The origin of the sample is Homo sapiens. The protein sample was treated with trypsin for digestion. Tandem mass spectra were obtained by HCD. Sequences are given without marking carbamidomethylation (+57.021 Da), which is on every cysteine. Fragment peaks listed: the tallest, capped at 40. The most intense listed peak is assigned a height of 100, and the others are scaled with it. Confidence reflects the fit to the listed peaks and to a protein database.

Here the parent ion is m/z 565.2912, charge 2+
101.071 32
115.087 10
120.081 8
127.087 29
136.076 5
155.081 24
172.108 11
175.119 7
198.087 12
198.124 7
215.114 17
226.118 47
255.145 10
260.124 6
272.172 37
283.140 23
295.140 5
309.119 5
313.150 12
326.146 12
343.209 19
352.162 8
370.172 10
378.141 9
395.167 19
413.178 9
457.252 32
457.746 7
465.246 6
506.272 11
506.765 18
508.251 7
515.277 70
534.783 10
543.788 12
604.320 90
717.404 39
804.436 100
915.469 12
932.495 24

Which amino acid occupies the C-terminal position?
Arginine, written R.

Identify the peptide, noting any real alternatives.
(carb)-GPQSLFNAPR - 99%

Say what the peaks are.
Imm-Q (101.071); Imm-F (120.081); y(1) (175.119); b(2) (198.087); internal PQ-CO (198.124); internal PQ (226.118); y(2)-NH3 (255.145); y(2) (272.172); internal NAP (283.140); internal PQS-H2O (295.140); b(3)-NH3 (309.119); internal PQS (313.150); b(3) (326.146); y(3) (343.209); b(4)-H2O (395.167); b(4) (413.178); y(4) (457.252); y(8)-H2O^2+ (457.746); y(9)-H2O^2+ (506.272); y(9)-NH3^2+ (506.765); b(5)-H2O (508.251); y(9)^2+ (515.277); y(5) (604.320); y(6) (717.404); y(7) (804.436); y(8)-NH3 (915.469); y(8) (932.495)